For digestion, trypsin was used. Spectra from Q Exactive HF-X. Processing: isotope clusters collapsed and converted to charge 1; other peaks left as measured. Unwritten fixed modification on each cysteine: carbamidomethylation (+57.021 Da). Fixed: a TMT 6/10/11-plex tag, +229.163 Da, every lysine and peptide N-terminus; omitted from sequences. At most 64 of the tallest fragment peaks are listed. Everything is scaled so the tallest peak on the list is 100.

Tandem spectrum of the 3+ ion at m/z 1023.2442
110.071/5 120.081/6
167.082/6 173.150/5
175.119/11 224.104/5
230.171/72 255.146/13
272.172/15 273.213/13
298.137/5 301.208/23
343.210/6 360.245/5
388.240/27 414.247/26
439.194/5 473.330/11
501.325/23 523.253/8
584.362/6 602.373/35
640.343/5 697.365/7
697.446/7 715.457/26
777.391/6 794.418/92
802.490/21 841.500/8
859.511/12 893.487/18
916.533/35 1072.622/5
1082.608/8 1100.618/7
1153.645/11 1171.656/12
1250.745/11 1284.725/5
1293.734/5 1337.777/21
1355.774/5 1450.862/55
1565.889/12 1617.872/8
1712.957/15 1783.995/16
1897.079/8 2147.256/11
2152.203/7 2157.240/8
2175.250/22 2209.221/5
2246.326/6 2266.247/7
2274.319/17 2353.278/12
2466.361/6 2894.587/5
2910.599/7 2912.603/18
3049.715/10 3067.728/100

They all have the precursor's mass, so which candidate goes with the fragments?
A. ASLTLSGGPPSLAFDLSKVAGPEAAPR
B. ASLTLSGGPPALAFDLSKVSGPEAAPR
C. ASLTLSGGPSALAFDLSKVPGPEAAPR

C
Matched b and y ions: 19 for A, 19 for B and 34 for C.

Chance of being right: 0.99
Annotated peaks: 120.08 is imm F; 175.12 is y1; 230.17 is cleaved tag; 255.15 is y2-NH3; 272.17 is y2; 273.21 is a1; 301.21 is b1; 343.21 is y3; 360.25 is a2; 388.24 is b2; 414.25 is y4; 473.33 is a3; 501.33 is b3; 523.25 is internal PGPEAA; 584.36 is b4-H2O; 602.37 is b4; 640.34 is y6; 697.37 is y7; 697.45 is b5-H2O; 715.46 is b5; 777.39 is y8-NH3; 794.42 is y8; 802.49 is b6; 841.50 is b7-H2O; 859.51 is b7; 893.49 is y9; 916.53 is b8; 1072.62 is a10; 1082.61 is b10-H2O; 1100.62 is b10; 1153.65 is b11-H2O; 1171.66 is b11; 1250.75 is y10; 1337.78 is y11; 1355.77 is b13; 1450.86 is y12; 1565.89 is y13; 1617.87 is b15; 1712.96 is y14; 1784.00 is y15; 1897.08 is y16; 2147.26 is a18; 2152.20 is y19; 2157.24 is b18-H2O; 2175.25 is b18; 2209.22 is y20; 2246.33 is a19; 2266.25 is y21; 2274.32 is b19; 2353.28 is y22; 2466.36 is y23; 3067.73 is prec